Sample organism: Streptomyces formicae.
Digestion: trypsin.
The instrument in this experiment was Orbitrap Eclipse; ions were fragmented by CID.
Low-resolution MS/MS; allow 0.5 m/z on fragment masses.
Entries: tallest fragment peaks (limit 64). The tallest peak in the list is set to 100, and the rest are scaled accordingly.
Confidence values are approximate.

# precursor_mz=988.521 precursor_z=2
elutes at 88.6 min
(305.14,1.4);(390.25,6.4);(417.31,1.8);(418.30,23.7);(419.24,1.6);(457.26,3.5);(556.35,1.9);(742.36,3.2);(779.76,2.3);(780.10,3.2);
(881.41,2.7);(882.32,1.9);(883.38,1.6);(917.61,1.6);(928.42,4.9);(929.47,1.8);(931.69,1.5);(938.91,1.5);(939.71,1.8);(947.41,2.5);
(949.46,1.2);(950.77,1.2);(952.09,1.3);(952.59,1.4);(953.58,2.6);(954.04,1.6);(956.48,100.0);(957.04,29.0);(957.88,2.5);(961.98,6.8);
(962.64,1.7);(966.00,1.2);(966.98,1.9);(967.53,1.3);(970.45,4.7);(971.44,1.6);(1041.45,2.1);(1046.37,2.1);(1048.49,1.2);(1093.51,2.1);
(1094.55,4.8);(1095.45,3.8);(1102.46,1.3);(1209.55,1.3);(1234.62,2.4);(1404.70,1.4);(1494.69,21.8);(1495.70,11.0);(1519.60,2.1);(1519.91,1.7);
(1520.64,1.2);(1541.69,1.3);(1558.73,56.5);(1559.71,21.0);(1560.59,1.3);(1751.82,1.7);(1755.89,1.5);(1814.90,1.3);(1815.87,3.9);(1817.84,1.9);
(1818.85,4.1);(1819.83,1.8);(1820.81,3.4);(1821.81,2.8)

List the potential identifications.
[TMTpro]-IPGSM[Oxidation]EIWWVGPQR
Confidence in the match: 99%

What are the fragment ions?
390.25: a1
418.30: b1
419.24: b1 13C
457.26: y4
556.35: y5
742.36: y6
780.10: y13++
928.42: y7
929.47: y7 13C
1041.45: y8
1234.62: b8
1558.73: y13
1559.71: y13 13C

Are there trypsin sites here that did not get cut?
No missed sites.

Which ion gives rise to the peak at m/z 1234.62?
You are looking at b8 at m/z 1234.62, which corresponds to the first 8 residues (IPGSMEIW), charge 1+.

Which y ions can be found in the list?
y4, y5, y6, y7, y8 and y13.